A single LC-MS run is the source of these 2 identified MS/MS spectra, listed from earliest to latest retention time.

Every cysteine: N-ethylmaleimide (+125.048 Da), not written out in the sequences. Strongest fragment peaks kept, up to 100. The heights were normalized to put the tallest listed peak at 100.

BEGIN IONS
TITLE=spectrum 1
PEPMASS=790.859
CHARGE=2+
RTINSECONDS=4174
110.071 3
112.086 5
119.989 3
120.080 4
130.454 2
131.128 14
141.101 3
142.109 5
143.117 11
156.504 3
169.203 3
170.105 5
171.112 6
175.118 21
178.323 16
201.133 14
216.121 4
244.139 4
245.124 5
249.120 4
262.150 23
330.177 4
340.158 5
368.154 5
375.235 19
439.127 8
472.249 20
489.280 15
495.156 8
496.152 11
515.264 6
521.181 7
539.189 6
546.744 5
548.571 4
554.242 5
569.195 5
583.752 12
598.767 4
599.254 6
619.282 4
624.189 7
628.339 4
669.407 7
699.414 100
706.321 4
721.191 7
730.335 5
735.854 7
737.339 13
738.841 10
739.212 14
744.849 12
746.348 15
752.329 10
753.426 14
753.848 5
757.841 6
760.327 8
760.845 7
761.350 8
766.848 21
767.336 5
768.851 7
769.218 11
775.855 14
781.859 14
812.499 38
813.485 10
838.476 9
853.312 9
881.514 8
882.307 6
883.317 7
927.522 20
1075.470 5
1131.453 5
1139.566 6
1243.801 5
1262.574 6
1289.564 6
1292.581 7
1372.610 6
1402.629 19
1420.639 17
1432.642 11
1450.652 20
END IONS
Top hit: GIVDSEDLPLNISR with an iron(III) ion in place of three protons (+52.911 Da); the site is not settled 90%
Measured neutral mass: 1579.703 Da
Assignments:
  699.414 y6
  812.499 y7
  262.150 y2
  175.118 y1
  927.522 y8
  472.249 b5
  375.235 y3
  489.280 y4
  781.859 precursor-18^2
  143.117 a2
  769.218 b7
  171.112 b2
  882.307 b8
  753.848 y13-17^2
  112.086 Imm-R-17
  245.124 y2-17
  598.767 y10^2
  244.139 y2-18

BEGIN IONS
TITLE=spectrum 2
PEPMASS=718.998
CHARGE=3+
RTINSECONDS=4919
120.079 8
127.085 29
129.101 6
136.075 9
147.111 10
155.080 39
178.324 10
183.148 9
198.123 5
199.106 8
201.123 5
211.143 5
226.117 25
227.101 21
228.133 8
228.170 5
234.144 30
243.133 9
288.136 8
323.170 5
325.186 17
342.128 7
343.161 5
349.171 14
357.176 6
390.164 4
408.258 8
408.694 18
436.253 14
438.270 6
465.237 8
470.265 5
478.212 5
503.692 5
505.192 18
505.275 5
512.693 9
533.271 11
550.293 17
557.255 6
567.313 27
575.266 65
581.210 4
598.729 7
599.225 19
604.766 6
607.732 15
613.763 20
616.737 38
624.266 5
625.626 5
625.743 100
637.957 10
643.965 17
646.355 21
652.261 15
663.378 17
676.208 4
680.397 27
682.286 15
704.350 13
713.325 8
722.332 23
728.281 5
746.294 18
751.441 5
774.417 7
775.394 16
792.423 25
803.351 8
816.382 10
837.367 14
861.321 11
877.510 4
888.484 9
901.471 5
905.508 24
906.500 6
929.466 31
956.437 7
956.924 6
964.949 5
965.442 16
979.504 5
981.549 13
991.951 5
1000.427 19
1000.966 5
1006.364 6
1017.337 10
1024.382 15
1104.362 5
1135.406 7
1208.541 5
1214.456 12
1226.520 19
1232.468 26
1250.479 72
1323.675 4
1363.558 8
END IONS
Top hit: GPAPLNLEIPEYDFPEDSK with an aluminium ion in place of three protons (+23.958 Da) (unlocalised) 90%
Measured neutral mass: 2153.972 Da
Assignments:
  625.743 y10^2
  1250.479 y10
  575.266 y5
  155.080 b2
  616.737 y10-18^2
  234.144 y2
  127.085 a2
  680.397 int PLNLEI
  567.313 int PLNLE
  1232.468 y10-18
  792.423 b8
  226.117 b3
  905.508 b9
  722.332 y6
  646.355 b7-17
  227.101 int PE
  325.186 int PLN
  550.293 b6
  663.378 b7
  775.394 b8-17
  965.442 y16^2
  1024.382 y8
  682.286 y11^2
  349.171 y3
  436.253 b5
  533.271 b6-17
  861.321 y7
  147.111 y1
  888.484 b9-17
  512.693 y8^2
  136.075 Imm-Y
  183.148 int PL-28
  243.133 int LE
  288.136 y5^2
  408.258 a5
  120.079 Imm-F
  1363.558 y11
  803.351 y13^2
  199.106 int PE-28
  713.325 precursor-17^3
  228.133 int LN
  774.417 b8-18
  1135.406 y9-18
  956.437 y16-18^2
  342.128 int PED
  557.255 y5-18
  129.101 y1-18
  357.176 int NLE
  438.270 int PLNL
  956.924 y16-17^2
  1006.364 y8-18
  1000.966 y17^2
  503.692 y8-18^2
  478.212 y4
  991.951 y17-18^2
  211.143 int PL
  198.123 a3
  323.170 b4
  390.164 int PEY
  877.510 a9

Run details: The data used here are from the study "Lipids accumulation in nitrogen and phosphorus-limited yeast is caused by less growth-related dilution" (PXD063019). Species in the dataset: Yarrowia lipolytica and Rhodotorula toruloides. Conditions of this sample: strain: IFO0880; material: cells; method: label-free data-dependent acquisition, Orbitrap Fusion Lumos. The peptides result from digestion with trypsin. The data were collected using HCD fragmentation.